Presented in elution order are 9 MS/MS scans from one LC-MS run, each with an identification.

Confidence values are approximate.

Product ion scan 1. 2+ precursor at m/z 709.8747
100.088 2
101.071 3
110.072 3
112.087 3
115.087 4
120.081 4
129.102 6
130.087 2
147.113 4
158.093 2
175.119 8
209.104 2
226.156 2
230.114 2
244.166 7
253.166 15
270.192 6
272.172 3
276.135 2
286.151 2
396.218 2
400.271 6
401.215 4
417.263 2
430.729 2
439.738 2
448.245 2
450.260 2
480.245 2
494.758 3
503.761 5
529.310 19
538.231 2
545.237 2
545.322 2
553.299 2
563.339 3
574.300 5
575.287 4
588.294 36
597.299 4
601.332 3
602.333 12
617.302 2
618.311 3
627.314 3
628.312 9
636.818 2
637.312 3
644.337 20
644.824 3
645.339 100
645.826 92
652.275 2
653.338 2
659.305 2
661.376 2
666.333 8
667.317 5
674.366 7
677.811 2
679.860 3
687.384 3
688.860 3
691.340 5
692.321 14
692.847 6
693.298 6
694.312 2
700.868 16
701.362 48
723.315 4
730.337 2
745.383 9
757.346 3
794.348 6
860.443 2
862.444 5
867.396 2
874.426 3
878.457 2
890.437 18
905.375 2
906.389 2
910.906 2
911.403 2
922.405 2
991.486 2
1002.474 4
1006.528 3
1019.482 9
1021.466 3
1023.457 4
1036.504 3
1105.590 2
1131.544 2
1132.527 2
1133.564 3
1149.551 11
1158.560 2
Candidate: IRFQESEERPK, 0.99
Modifications: none; Formula: C61H99N19O20; Calculated mass: 1417.7314 Da
Explained peaks:
| m/z | ion |
|---|---|
| 147.113 | y1 |
| 244.166 | y2 |
| 400.271 | y3 |
| 529.310 | y4 |
| 745.383 | y6 |
| 874.426 | y7 |
| 1002.474 | y8 |
| 1149.551 | y9 |
| 575.287 | y9 2+ |
| 653.338 | y10 2+ |
| 270.192 | b2 |
| 417.263 | b3 |
| 545.322 | b4 |
| 674.366 | b5 |
| 890.437 | b7 |
| 1019.482 | b8 |
| 588.294 | b9 2+ |
| 636.818 | b10 2+ |
| 129.102 | y1-H2O |
| 130.087 | y1-NH3 |
| 226.156 | y2-H2O |
| 1131.544 | y9-H2O |
| 1132.527 | y9-NH3 |
| 644.337 | y10-H2O 2+ |
| 644.824 | y10-NH3 2+ |
| 253.166 | b2-NH3 |
| 1158.560 | b9-NH3 |
| 628.312 | b10-NH3 2+ |
| 862.444 | a7 |
| 991.486 | a8 |
| 700.868 | parent-H2O 2+ |
| 701.362 | parent-NH3 2+ |
| 101.071 | imm(Q) |
| 112.087 | imm(R-NH3) |
| 120.081 | imm(F) |

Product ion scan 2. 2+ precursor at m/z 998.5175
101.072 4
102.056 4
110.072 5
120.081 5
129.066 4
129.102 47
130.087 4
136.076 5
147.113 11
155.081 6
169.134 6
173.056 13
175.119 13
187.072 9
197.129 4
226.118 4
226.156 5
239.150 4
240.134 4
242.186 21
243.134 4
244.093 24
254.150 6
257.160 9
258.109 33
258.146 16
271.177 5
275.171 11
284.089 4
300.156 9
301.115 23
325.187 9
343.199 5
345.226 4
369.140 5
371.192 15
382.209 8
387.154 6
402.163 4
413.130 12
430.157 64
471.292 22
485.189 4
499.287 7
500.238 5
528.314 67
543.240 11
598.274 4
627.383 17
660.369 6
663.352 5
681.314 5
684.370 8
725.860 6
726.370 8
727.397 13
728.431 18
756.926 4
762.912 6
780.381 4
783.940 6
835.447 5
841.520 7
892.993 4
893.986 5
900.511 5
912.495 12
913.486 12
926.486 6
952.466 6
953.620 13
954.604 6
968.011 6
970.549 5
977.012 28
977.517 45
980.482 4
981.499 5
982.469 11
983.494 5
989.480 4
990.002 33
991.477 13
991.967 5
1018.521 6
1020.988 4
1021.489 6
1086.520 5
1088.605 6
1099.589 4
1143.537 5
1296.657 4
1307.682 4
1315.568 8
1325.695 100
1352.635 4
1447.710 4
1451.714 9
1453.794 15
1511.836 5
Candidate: (carb)-EAGELKPEEEITVGPVQK, 0.99
Modifications: carbamylation on the N-terminus; Formula: C86H142N22O32; Calculated mass: 1995.0161 Da
Explained peaks:
| m/z | ion |
|---|---|
| 147.113 | y1 |
| 275.171 | y2 |
| 471.292 | y4 |
| 528.314 | y5 |
| 627.383 | y6 |
| 728.431 | y7 |
| 841.520 | y8 |
| 970.549 | y9 |
| 1325.695 | y12 |
| 663.352 | y12 2+ |
| 1453.794 | y13 |
| 727.397 | y13 2+ |
| 783.940 | y14 2+ |
| 912.495 | y17 2+ |
| 173.056 | b1 |
| 244.093 | b2 |
| 301.115 | b3 |
| 430.157 | b4 |
| 543.240 | b5 |
| 129.102 | y1-H2O |
| 130.087 | y1-NH3 |
| 257.160 | y2-H2O |
| 258.146 | y2-NH3 |
| 1307.682 | y12-H2O |
| 725.860 | b13-H2O 2+ |
| 402.163 | a4 |
| 990.002 | parent-NH3 2+ |
| 129.066 | internal AG |
| 155.081 | internal GP |
| 169.134 | internal PV-CO |
| 187.072 | internal GE |
| 197.129 | internal PV |
| 226.156 | internal KP |
| 242.186 | internal LK |
| 243.134 | internal EL |
| 254.150 | internal VGP |
| 258.109 | internal AGE |
| 300.156 | internal GEL |
| 325.187 | internal PVQ |
| 371.192 | internal AGEL |
| 382.209 | internal GPVQ |
| 485.189 | internal PEEE |
| 598.274 | internal PEEEI |
| 101.072 | imm(Q) |
| 102.056 | imm(E) |

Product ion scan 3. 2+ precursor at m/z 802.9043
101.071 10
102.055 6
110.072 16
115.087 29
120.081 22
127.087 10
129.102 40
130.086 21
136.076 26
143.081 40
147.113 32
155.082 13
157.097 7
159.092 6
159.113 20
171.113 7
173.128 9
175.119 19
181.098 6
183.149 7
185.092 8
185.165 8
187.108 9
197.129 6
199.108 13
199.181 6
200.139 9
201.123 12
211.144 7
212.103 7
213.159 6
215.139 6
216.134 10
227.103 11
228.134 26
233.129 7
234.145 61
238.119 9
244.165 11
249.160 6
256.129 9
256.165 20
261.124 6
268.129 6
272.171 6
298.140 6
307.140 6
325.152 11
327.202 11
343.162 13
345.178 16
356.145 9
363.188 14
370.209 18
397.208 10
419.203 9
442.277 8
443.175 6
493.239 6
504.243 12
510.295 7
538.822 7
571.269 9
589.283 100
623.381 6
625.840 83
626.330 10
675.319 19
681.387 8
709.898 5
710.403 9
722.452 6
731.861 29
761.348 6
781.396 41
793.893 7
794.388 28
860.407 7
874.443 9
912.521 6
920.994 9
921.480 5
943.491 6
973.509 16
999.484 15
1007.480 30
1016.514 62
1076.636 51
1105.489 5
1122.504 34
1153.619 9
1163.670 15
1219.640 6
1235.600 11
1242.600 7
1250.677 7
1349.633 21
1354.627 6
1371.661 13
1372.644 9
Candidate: (carb)-VINIDFRDPEESK, 0.99
Modifications: carbamylation on the N-terminus; Formula: C69H109N19O25; Calculated mass: 1603.7842 Da
Explained peaks:
| m/z | ion |
|---|---|
| 147.113 | y1 |
| 234.145 | y2 |
| 363.188 | y3 |
| 589.283 | y5 |
| 860.407 | y7 |
| 1007.480 | y8 |
| 504.243 | y8 2+ |
| 1122.504 | y9 |
| 1235.600 | y10 |
| 1349.633 | y11 |
| 675.319 | y11 2+ |
| 731.861 | y12 2+ |
| 143.081 | b1 |
| 256.165 | b2 |
| 370.209 | b3 |
| 1016.514 | b8 |
| 1242.600 | b10 |
| 1371.661 | b11 |
| 129.102 | y1-H2O |
| 130.086 | y1-NH3 |
| 216.134 | y2-H2O |
| 345.178 | y3-H2O |
| 571.269 | y5-H2O |
| 1105.489 | y9-NH3 |
| 999.484 | b8-NH3 |
| 1354.627 | b11-NH3 |
| 115.087 | a1 |
| 793.893 | parent-H2O 2+ |
| 794.388 | parent-NH3 2+ |
| 199.108 | internal PE-CO |
| 200.139 | internal IN-CO |
| 227.103 | internal PE |
| 228.134 | internal IN |
| 343.162 | internal NID |
| 356.145 | internal PEE |
| 419.203 | internal DFR |
| 443.175 | internal PEES |
| 102.055 | imm(E) |
| 120.081 | imm(F) |

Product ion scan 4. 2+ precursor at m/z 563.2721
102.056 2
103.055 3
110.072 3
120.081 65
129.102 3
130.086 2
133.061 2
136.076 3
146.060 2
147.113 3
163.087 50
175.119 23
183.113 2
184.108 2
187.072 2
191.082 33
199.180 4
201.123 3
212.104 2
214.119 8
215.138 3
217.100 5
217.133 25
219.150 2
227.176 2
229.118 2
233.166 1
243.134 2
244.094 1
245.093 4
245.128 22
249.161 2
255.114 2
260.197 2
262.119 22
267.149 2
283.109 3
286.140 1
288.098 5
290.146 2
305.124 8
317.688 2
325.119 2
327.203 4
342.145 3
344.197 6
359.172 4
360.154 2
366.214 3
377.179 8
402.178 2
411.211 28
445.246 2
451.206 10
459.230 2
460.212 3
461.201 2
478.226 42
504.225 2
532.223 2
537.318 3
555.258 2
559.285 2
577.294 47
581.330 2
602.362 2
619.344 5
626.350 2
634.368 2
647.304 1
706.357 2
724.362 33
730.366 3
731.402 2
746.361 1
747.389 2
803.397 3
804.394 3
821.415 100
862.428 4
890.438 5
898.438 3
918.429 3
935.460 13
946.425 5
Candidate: (carb)-FNPFVTSDR, 0.99
Modifications: carbamylation on the N-terminus; Formula: C50H72N14O16; Calculated mass: 1124.5251 Da
Explained peaks:
| m/z | ion |
|---|---|
| 175.119 | y1 |
| 290.146 | y2 |
| 377.179 | y3 |
| 478.226 | y4 |
| 577.294 | y5 |
| 724.362 | y6 |
| 821.415 | y7 |
| 411.211 | y7 2+ |
| 935.460 | y8 |
| 191.082 | b1 |
| 305.124 | b2 |
| 402.178 | b3 |
| 359.172 | y3-H2O |
| 360.154 | y3-NH3 |
| 460.212 | y4-H2O |
| 461.201 | y4-NH3 |
| 559.285 | y5-H2O |
| 706.357 | y6-H2O |
| 803.397 | y7-H2O |
| 804.394 | y7-NH3 |
| 918.429 | y8-NH3 |
| 459.230 | y8-H2O 2+ |
| 288.098 | b2-NH3 |
| 532.223 | b4-NH3 |
| 163.087 | a1 |
| 183.113 | internal VT-H2O |
| 184.108 | internal NP-CO |
| 201.123 | internal VT |
| 212.104 | internal NP |
| 217.133 | internal PF-CO |
| 245.128 | internal PF |
| 344.197 | internal PFV |
| 445.246 | internal PFVT |
| 647.304 | internal PFVTSD |
| 120.081 | imm(F) |

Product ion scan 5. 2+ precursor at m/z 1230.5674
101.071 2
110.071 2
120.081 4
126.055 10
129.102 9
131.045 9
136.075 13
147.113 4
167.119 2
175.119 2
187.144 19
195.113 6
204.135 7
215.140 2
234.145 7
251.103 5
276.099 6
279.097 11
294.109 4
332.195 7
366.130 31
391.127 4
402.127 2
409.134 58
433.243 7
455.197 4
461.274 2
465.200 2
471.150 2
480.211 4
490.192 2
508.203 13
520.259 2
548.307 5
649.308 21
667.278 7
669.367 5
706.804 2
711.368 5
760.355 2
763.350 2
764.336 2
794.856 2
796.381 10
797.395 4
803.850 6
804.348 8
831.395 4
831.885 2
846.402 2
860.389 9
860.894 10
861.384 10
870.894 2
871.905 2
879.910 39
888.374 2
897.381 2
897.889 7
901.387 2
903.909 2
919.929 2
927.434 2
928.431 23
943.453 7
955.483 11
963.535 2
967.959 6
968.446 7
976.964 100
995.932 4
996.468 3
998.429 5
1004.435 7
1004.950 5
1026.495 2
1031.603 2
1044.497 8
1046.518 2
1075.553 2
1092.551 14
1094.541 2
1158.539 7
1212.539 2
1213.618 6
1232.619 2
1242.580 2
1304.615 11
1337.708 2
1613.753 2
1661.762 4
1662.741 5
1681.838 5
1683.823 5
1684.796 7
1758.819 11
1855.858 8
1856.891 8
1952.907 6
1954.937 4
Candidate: (carb)-SYDVPPPPMEPDHPFYSNISK, 0.99
Modifications: carbamylation on the N-terminus; Formula: C112H158N26O35S; Calculated mass: 2459.1104 Da
Explained peaks:
| m/z | ion |
|---|---|
| 147.113 | y1 |
| 234.145 | y2 |
| 461.274 | y4 |
| 548.307 | y5 |
| 711.368 | y6 |
| 955.483 | y8 |
| 1092.551 | y9 |
| 1304.615 | y11 |
| 1661.762 | y14 |
| 831.395 | y14 2+ |
| 1758.819 | y15 |
| 879.910 | y15 2+ |
| 1855.858 | y16 |
| 928.431 | y16 2+ |
| 1952.907 | y17 |
| 976.964 | y17 2+ |
| 1026.495 | y18 2+ |
| 131.045 | b1 |
| 294.109 | b2 |
| 409.134 | b3 |
| 508.203 | b4 |
| 129.102 | y1-H2O |
| 870.894 | y15-H2O 2+ |
| 919.929 | y16-NH3 2+ |
| 967.959 | y17-H2O 2+ |
| 968.446 | y17-NH3 2+ |
| 276.099 | b2-H2O |
| 391.127 | b3-H2O |
| 490.192 | b4-H2O |
| 480.211 | a4 |
| 167.119 | internal PP-CO |
| 195.113 | internal PP |
| 251.103 | internal YS |
| 279.097 | internal YD |
| 455.197 | internal PPME |
| 520.259 | internal PPPPM |
| 667.278 | internal PPMEPD |
| 110.071 | imm(H) |
| 120.081 | imm(F) |
| 136.075 | imm(Y) |

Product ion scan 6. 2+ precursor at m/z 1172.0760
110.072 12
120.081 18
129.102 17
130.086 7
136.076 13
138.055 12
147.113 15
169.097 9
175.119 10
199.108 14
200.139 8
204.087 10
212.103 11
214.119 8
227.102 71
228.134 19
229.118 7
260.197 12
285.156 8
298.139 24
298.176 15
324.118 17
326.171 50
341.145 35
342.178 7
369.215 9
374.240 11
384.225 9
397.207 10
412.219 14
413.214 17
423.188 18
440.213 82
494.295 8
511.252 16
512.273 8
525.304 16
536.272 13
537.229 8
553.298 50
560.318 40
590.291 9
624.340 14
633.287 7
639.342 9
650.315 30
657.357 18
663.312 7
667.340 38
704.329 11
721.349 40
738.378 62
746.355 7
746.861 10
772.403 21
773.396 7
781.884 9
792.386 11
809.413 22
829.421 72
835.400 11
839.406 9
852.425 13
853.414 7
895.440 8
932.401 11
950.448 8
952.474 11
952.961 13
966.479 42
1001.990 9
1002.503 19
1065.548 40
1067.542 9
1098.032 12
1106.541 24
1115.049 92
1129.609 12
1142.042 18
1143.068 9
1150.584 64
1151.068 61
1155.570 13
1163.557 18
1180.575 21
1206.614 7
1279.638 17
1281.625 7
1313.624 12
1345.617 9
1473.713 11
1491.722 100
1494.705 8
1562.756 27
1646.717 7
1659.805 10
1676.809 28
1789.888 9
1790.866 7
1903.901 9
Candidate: (carb)-APEVNLNAPDVDVHGPDWNLK, 0.99
Modifications: carbamylation on the N-terminus; Formula: C103H155N29O34; Calculated mass: 2342.1291 Da
Explained peaks:
| m/z | ion |
|---|---|
| 147.113 | y1 |
| 260.197 | y2 |
| 374.240 | y3 |
| 560.318 | y4 |
| 772.403 | y6 |
| 829.421 | y7 |
| 966.479 | y8 |
| 1065.548 | y9 |
| 1180.575 | y10 |
| 1279.638 | y11 |
| 1491.722 | y13 |
| 1562.756 | y14 |
| 781.884 | y14 2+ |
| 1676.809 | y15 |
| 1789.888 | y16 |
| 895.440 | y16 2+ |
| 952.474 | y17 2+ |
| 1115.049 | y20 2+ |
| 212.103 | b2 |
| 341.145 | b3 |
| 440.213 | b4 |
| 667.340 | b6 |
| 852.425 | b8 |
| 1163.557 | b11 |
| 129.102 | y1-H2O |
| 130.086 | y1-NH3 |
| 1473.713 | y13-H2O |
| 1106.541 | y20-NH3 2+ |
| 537.229 | b5-NH3 |
| 650.315 | b6-NH3 |
| 835.400 | b8-NH3 |
| 412.219 | a4 |
| 639.342 | a6 |
| 169.097 | internal AP |
| 199.108 | internal PE-CO |
| 200.139 | internal NL-CO |
| 214.119 | internal VN |
| 227.102 | internal PE |
| 228.134 | internal NL |
| 229.118 | internal EV |
| 326.171 | internal PEV |
| 342.178 | internal NLN |
| 413.214 | internal NLNA |
| 553.298 | internal PEVNL |
| 663.312 | internal PDVDVH |
| 110.072 | imm(H) |

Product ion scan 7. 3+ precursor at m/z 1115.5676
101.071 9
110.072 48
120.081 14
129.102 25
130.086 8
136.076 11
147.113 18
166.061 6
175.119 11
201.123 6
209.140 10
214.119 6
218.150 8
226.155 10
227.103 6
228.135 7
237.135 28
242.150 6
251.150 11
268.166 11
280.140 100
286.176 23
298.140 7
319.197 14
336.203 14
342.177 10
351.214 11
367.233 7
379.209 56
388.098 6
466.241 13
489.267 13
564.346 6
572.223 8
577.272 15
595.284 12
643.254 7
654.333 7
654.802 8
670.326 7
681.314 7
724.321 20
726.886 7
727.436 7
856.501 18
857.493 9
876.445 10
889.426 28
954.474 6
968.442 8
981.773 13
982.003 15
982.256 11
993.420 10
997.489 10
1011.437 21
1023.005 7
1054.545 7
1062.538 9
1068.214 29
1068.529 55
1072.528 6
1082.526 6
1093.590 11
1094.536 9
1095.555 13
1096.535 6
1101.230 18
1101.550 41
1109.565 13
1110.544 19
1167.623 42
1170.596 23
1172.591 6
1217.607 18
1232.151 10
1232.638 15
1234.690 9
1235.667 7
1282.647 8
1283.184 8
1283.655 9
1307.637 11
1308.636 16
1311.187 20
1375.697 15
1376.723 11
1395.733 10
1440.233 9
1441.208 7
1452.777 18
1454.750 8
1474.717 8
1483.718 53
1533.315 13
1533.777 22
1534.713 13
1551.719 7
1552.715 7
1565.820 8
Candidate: (carb)-VHVSEEGTEPEAMLQVLGPKPALPAGTEDTAK, 0.99
Modifications: carbamylation on the N-terminus; Formula: C144H234N38O51S; Calculated mass: 3343.6606 Da
Explained peaks:
| m/z | ion |
|---|---|
| 147.113 | y1 |
| 218.150 | y2 |
| 319.197 | y3 |
| 889.426 | y9 |
| 1170.596 | y12 |
| 1395.733 | y14 |
| 1452.777 | y15 |
| 726.886 | y15 2+ |
| 1167.623 | y23 2+ |
| 1232.151 | y24 2+ |
| 1282.647 | y25 2+ |
| 1311.187 | y26 2+ |
| 1375.697 | y27 2+ |
| 1440.233 | y28 2+ |
| 1483.718 | y29 2+ |
| 280.140 | b2 |
| 379.209 | b3 |
| 466.241 | b4 |
| 595.284 | b5 |
| 298.140 | b5 2+ |
| 724.321 | b6 |
| 1011.437 | b9 |
| 1552.715 | b14 |
| 129.102 | y1-H2O |
| 130.086 | y1-NH3 |
| 201.123 | y2-NH3 |
| 1474.717 | y29-H2O 2+ |
| 577.272 | b5-H2O |
| 993.420 | b9-H2O |
| 351.214 | a3 |
| 1109.565 | parent-H2O 3+ |
| 209.140 | internal HV-CO |
| 226.155 | internal PK |
| 227.103 | internal EP |
| 228.135 | internal QV |
| 237.135 | internal HV |
| 242.150 | internal LQ |
| 268.166 | internal LGP |
| 367.233 | internal VLGP |
| 670.326 | internal PEAMLQ |
| 101.071 | imm(Q) |
| 110.072 | imm(H) |

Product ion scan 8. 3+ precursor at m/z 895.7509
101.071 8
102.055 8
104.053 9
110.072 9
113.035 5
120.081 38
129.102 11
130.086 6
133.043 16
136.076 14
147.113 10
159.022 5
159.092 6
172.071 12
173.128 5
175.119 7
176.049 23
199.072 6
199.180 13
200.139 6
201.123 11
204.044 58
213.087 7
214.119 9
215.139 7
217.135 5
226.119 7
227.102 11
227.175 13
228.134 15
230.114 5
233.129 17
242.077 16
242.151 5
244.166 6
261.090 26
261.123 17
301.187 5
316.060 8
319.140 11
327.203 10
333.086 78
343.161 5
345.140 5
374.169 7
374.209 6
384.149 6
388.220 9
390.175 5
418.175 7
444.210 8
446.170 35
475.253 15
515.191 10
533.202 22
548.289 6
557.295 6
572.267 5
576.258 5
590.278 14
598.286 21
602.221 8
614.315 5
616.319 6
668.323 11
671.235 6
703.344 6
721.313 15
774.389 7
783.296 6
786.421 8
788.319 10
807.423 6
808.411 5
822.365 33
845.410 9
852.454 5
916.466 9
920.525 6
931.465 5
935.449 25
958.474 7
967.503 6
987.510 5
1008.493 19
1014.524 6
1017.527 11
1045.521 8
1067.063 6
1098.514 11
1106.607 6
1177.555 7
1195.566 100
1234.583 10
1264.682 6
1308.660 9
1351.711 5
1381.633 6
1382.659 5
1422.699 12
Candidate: (carb)-C(cam)ELSSSVQTDINLPYLTMDSSGPK, 0.99
Modifications: carbamylation on the N-terminus and carbamidomethylation on C1; Formula: C112H181N29O43S2; Calculated mass: 2684.2309 Da
Explained peaks:
| m/z | ion |
|---|---|
| 147.113 | y1 |
| 244.166 | y2 |
| 301.187 | y3 |
| 388.220 | y4 |
| 475.253 | y5 |
| 590.278 | y6 |
| 721.313 | y7 |
| 822.365 | y8 |
| 935.449 | y9 |
| 1098.514 | y10 |
| 1195.566 | y11 |
| 598.286 | y11 2+ |
| 1308.660 | y12 |
| 1422.699 | y13 |
| 204.044 | b1 |
| 333.086 | b2 |
| 446.170 | b3 |
| 533.202 | b4 |
| 129.102 | y1-H2O |
| 130.086 | y1-NH3 |
| 572.267 | y6-H2O |
| 1177.555 | y11-H2O |
| 703.344 | y13-NH3 2+ |
| 515.191 | b4-H2O |
| 602.221 | b5-H2O |
| 788.319 | b7-H2O |
| 176.049 | a1 |
| 418.175 | a3 |
| 173.128 | internal LS-CO |
| 200.139 | internal VQ-CO |
| 201.123 | internal LS |
| 215.139 | internal LT |
| 228.134 | internal VQ |
| 230.114 | internal QT |
| 233.129 | internal PY-CO |
| 261.123 | internal PY |
| 343.161 | internal DIN |
| 345.140 | internal QTD |
| 374.209 | internal LPY |
| 444.210 | internal VQTD |
| 101.071 | imm(Q) |
| 102.055 | imm(E) |
| 104.053 | imm(M) |
| 133.043 | imm(C(cam)) |
| 136.076 | imm(Y) |

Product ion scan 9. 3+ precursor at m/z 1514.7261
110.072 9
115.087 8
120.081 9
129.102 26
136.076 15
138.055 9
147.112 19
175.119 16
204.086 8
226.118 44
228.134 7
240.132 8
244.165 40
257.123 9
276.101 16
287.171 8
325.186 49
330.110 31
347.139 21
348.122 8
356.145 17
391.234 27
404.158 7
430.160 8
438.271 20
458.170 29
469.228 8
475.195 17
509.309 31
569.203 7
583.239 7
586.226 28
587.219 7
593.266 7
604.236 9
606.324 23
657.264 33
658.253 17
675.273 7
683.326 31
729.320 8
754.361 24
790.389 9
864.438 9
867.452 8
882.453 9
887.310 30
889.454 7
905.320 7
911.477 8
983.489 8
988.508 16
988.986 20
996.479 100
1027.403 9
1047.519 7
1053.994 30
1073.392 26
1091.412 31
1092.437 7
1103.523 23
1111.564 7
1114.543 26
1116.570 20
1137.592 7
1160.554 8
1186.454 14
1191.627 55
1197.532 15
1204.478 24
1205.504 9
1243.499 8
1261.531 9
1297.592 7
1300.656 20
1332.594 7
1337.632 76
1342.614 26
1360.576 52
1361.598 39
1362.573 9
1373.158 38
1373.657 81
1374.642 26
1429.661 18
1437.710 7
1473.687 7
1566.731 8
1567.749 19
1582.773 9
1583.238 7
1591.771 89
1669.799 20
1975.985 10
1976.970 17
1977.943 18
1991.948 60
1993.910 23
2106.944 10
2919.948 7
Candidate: EAM(ox)QQADDWLGVPQVIAPEEIVDPNVDEHSVMTYLSQFPK, 0.99
Modifications: oxidation on M3; Formula: C201H305N49O67S2; Calculated mass: 4541.1407 Da
Explained peaks:
| m/z | ion |
|---|---|
| 147.112 | y1 |
| 244.165 | y2 |
| 391.234 | y3 |
| 606.324 | y5 |
| 1114.543 | y9 |
| 1300.656 | y11 |
| 1437.710 | y12 |
| 1566.731 | y13 |
| 1991.948 | y17 |
| 996.479 | y17 2+ |
| 2106.944 | y18 |
| 1053.994 | y18 2+ |
| 1103.523 | y19 2+ |
| 1337.632 | y23 2+ |
| 1373.158 | y24 2+ |
| 1591.771 | y28 2+ |
| 348.122 | b3 |
| 604.236 | b5 |
| 675.273 | b6 |
| 905.320 | b8 |
| 1091.412 | b9 |
| 1204.478 | b10 |
| 1261.531 | b11 |
| 1360.576 | b12 |
| 129.102 | y1-H2O |
| 1582.773 | y28-H2O 2+ |
| 330.110 | b3-H2O |
| 458.170 | b4-H2O |
| 586.226 | b5-H2O |
| 587.219 | b5-NH3 |
| 657.264 | b6-H2O |
| 658.253 | b6-NH3 |
| 887.310 | b8-H2O |
| 1027.403 | b9-CH4SO |
| 1073.392 | b9-H2O |
| 1243.499 | b11-H2O |
| 226.118 | internal PQ |
| 228.134 | internal QV |
| 257.123 | internal QQ |
| 276.101 | internal M(ox)Q |
| 325.186 | internal VPQ |
| 347.139 | internal AM(ox)Q |
| 356.145 | internal PEE |
| 404.158 | internal M(ox)QQ |
| 438.271 | internal PQVI |
| 469.228 | internal PEEI |
| 475.195 | internal AM(ox)QQ |
| 509.309 | internal PQVIA |
| 683.326 | internal PEEIVD |
| 110.072 | imm(H) |
| 120.081 | imm(F) |
| 136.076 | imm(Y) |
| 1373.657 | y24 2+ iso1 |

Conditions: The sample originates from Homo sapiens. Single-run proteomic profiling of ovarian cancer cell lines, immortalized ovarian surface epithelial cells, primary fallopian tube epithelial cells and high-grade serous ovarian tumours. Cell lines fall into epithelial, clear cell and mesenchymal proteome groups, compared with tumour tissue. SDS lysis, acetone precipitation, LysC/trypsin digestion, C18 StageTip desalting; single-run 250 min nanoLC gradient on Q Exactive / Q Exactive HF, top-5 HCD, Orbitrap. Experimental condition: material: cell line; strain: KURAMOCHI. Protease used: trypsin. Fragmentation used: HCD.